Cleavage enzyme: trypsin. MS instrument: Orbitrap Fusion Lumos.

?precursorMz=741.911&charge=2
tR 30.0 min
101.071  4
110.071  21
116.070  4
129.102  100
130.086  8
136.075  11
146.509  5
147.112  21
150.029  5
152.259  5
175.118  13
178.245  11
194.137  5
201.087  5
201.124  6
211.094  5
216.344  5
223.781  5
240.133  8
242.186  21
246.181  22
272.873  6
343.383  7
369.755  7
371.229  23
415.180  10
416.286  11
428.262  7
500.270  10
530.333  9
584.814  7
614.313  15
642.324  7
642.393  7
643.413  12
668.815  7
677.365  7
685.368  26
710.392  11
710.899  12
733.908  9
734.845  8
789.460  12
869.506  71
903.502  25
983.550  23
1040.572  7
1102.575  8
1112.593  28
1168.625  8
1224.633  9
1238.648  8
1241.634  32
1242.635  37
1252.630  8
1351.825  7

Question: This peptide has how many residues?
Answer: The peptide has 13 residues.

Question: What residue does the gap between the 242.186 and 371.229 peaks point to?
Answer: They sit 129.043 apart, and that matches glutamate (E) (residue mass 129.043).

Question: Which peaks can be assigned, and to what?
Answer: [(147.112, "y1+"), (246.181, "y2+"), (416.286, "y4+"), (530.333, "y5+"), (643.413, "y6+"), (869.506, "y8+"), (983.550, "y9+"), (1112.593, "y10+"), (1241.634, "y11+"), (685.368, "y12++"), (242.186, "b2+"), (371.229, "b3+"), (500.270, "b4+"), (614.313, "b5+"), (129.102, "y1-H2O+"), (130.086, "y1-NH3+"), (1242.635, "y11+ 13C")]

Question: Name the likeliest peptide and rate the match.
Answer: LKEENPELNGIVK
Assignment confidence: 0.99

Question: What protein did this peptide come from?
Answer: AAA family ATPase (CUC04_02970, A0A2G9IFV2), residues 130 to 142; number of other genes with the same peptide: 6.

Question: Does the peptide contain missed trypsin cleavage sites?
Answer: It contains 1, located after K2.